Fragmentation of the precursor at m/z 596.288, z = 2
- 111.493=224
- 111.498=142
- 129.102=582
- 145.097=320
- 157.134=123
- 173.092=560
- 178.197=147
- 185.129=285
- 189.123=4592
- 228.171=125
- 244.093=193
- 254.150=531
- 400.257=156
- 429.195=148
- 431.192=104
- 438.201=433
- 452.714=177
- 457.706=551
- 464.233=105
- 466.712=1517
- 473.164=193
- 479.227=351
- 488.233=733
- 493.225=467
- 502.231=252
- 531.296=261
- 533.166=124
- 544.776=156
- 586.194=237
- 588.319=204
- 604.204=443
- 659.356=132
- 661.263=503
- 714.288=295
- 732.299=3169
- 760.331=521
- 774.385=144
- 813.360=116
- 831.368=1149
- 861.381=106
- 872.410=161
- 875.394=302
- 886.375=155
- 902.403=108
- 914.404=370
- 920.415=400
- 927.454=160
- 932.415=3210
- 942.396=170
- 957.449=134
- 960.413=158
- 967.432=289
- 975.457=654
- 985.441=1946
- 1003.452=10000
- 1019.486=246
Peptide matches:
  ATVKMGGDDGALG	0.99
Mods: none | Molecular formula: C48H82N14O19S | Calculated monoisotopic mass: 1190.5601 Da | Backbone bonds with an ion: 8 of 12 | Order taken from the database: A1-T2, G7-D9, L12-G13
Fragment matches: [(145.097, "a2+"), (157.134, "int(AL-CO)"), (173.092, "b2+"), (185.129, "int(AL)"), (189.123, "y2+"), (228.171, "int(VK)"), (244.093, "int(DGA)"), (254.150, "b3-H2O+"), (400.257, "b4+"), (429.195, "b9-H2O++"), (438.201, "b9++"), (457.706, "b10-H2O++"), (466.712, "b10++"), (493.225, "b11-H2O++"), (502.231, "b11++"), (531.296, "b5+"), (588.319, "b6+"), (875.394, "b9+"), (902.403, "y10-H2O+"), (914.404, "b10-H2O+"), (920.415, "y10+"), (932.415, "b10+"), (975.457, "a11+"), (985.441, "b11-H2O+"), (1003.452, "b11+"), (1019.486, "y11+")]

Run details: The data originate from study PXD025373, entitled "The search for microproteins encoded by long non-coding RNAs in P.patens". Sampled organism(s): Physcomitrium patens. The peptides were not produced by a protease digestion step. Fragment spectra were generated by HCD and measured on Q Exactive HF.